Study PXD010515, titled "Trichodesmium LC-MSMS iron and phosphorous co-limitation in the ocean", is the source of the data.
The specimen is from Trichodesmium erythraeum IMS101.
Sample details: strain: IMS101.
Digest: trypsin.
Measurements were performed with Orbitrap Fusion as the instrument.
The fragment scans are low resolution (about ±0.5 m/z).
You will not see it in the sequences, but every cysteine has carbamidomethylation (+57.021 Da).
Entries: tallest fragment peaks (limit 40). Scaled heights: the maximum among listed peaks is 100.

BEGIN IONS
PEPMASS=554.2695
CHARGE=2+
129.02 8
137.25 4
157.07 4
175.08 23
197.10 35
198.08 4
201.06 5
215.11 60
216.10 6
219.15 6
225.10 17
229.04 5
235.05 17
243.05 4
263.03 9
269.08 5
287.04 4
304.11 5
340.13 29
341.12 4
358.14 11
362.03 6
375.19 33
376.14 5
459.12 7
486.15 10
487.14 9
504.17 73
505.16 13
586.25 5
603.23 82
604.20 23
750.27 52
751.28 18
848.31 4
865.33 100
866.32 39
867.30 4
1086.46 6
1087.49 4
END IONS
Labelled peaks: 175.08 y1 +R, 304.11 y2 +E, 375.19 y3 +A, 504.17 y4 +E, 603.23 y5 +V, 750.27 y6 +F, 865.33 y7 +D, 243.05 b2 +EI, 358.14 b3 +D, 157.07 y1-H2O, 287.04 y2-NH3, 486.15 y4-H2O, 848.31 y7-NH3, 225.10 b2-H2O, 340.13 b3-H2O, 215.11 a2, 376.14 y3 isotope, 751.28 y6 isotope, 866.32 y7 isotope
Matches:
* EIDFVEAER [99%]
Formula: C48H74N12O18 | Monoisotopic mass: 1106.5244 Da | Matched intensity: 76% | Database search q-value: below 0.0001 | Protein match: Cob(I)yrinic acid a,c-diamide adenosyltransferase (Tery_4685, Q10VS5) | Organism: Trichodesmium erythraeum | Precursor neutral mass: 1106.524 Da | Stretches of unproven order: E1-I2